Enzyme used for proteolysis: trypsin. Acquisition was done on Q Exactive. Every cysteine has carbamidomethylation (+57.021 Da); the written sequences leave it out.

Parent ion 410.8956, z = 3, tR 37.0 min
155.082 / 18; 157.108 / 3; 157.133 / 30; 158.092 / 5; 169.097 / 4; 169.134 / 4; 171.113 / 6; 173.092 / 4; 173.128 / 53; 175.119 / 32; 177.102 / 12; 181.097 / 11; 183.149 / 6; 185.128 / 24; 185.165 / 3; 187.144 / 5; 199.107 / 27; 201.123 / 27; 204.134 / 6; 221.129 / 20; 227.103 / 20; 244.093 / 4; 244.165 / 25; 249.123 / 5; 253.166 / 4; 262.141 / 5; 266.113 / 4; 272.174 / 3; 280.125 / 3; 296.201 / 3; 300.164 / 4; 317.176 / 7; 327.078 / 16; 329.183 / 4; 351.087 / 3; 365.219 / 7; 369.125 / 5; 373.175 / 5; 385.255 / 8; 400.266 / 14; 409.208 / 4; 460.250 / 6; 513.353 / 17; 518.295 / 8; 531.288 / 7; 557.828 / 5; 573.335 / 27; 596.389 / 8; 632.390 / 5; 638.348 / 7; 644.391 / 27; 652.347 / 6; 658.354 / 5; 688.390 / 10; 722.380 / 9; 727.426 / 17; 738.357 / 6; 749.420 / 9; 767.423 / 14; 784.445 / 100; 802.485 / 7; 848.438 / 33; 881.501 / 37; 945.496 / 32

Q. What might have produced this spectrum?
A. LATPGM[Oxidation]MIRPK
How sure: highly likely, 95%

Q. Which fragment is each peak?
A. 784.445 is y7-64, 881.501 is y8-64, 848.438 is y7, 945.496 is y8, 157.133 is a2, 644.391 is y5, 244.165 is y2, 185.128 is b2, 513.353 is y4, 727.426 is y6-64, 400.266 is y3, 365.219 is b4-18